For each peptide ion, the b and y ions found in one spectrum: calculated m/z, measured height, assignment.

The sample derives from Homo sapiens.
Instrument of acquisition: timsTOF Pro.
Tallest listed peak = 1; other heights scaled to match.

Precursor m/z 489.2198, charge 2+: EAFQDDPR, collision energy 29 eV
[848.390,0.64] y7
[777.353,0.94] y6
[630.284,0.49] y5
[502.226,0.87] y4
[272.172,1.00] y2

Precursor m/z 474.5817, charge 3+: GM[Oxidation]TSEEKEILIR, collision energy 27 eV
[1029.594,0.51] y8
[908.367,0.60] b8
[900.551,0.50] y7
[779.324,0.38] b7
[771.509,0.70] y6
[682.858,0.65] y11++
[643.414,0.81] y5
[609.340,0.86] y10++
[558.817,0.50] y9++
[514.371,0.54] y4
[401.287,1.00] y3
[386.258,0.71] y6++
[288.203,0.75] y2

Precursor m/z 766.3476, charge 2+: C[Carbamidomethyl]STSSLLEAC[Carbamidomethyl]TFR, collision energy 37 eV
[1284.625,0.40] y11
[1183.578,0.80] y10
[1109.460,0.27] b10
[1096.546,0.31] y9
[1009.514,0.36] y8
[896.429,0.49] y7
[878.392,0.45] b8
[783.345,1.00] y6
[749.350,0.36] b7
[654.303,0.53] y5
[636.266,0.80] b6
[583.266,0.38] y4
[523.182,0.30] b5
[436.150,0.37] b4
[423.235,0.60] y3
[349.118,0.43] b3
[248.070,0.64] b2

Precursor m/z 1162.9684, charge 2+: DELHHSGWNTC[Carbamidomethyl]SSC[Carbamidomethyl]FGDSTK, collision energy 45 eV
[814.340,0.60] y7
[776.332,0.79] b7
[719.311,0.76] b6
[654.309,1.00] y6
[632.279,0.57] b5
[495.220,0.61] b4

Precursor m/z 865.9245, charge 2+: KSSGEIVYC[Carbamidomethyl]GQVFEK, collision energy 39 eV
[1455.694,0.16] b13
[1308.625,0.41] b12
[1129.535,0.58] y9
[1030.466,0.82] y8
[867.403,1.00] y7
[701.383,0.65] b7
[602.314,0.39] b6
[522.292,0.89] y4
[423.224,0.55] y3

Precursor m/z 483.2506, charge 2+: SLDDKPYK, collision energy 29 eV
[878.462,0.47] y7
[765.378,0.44] y6
[656.325,0.60] b6
[650.351,0.58] y5
[535.324,0.80] y4
[431.177,0.64] b4
[407.229,1.00] y3
[316.150,0.36] b3

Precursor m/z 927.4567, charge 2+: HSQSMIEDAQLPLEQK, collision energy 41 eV
[1240.563,0.62] b11
[1170.600,0.50] y10
[1127.479,0.86] b10
[928.383,1.00] b8
[926.531,1.00] y8
[614.351,0.74] y5
[571.229,0.88] b5

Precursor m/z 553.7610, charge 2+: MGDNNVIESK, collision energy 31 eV
[975.474,0.66] y9
[918.453,0.57] y8
[689.383,0.60] y6
[631.250,1.00] b6
[575.340,0.87] y5
[476.271,0.75] y4
[418.139,0.67] b4
[363.187,0.54] y3

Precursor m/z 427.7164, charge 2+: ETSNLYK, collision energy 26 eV
[725.383,0.70] y6
[624.335,0.48] y5
[537.303,1.00] y4
[423.260,0.54] y3
[310.176,0.77] y2

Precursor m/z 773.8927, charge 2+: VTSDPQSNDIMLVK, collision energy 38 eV
[1346.662,0.53] y12
[1259.630,0.31] y11
[1188.520,0.59] b11
[1144.603,0.73] y10
[1057.480,0.35] b10
[944.396,0.52] b9
[919.492,0.43] y8
[832.460,0.47] y7
[829.369,0.41] b8
[718.417,0.58] y6
[628.294,0.50] b6
[490.306,0.53] y4
[403.182,0.64] b4
[359.265,1.00] y3
[201.123,0.49] b2

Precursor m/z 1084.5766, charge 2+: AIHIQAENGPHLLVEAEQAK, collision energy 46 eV
[1405.743,0.74] y13
[763.410,0.74] b7
[675.331,0.90] y6
[563.330,0.75] b5
[546.288,0.88] y5
[435.271,1.00] b4
[346.208,0.09] y3

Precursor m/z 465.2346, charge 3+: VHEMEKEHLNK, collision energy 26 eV
[1028.519,0.42] y8
[897.479,0.59] y7
[883.398,0.40] b7
[768.436,0.45] y6
[647.814,0.75] y10++
[640.341,0.39] y5
[626.260,0.65] b5
[579.285,1.00] y9++
[511.299,0.67] y4
[510.732,0.71] b8++
[497.218,0.57] b4
[374.240,0.53] y3
[366.177,0.69] b3
[237.135,0.66] b2

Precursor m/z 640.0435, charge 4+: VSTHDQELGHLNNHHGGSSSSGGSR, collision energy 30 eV
[1066.976,0.68] y21++
[975.424,0.67] y11
[838.365,0.46] y10
[797.342,0.51] b7
[781.344,0.68] y9
[727.330,0.46] y15++
[724.322,0.29] y8
[670.788,0.46] y14++
[668.300,0.78] b6
[637.290,0.64] y7
[609.299,1.00] b11++
[540.241,0.52] b5
[488.216,0.33] y11++
[319.172,0.94] y3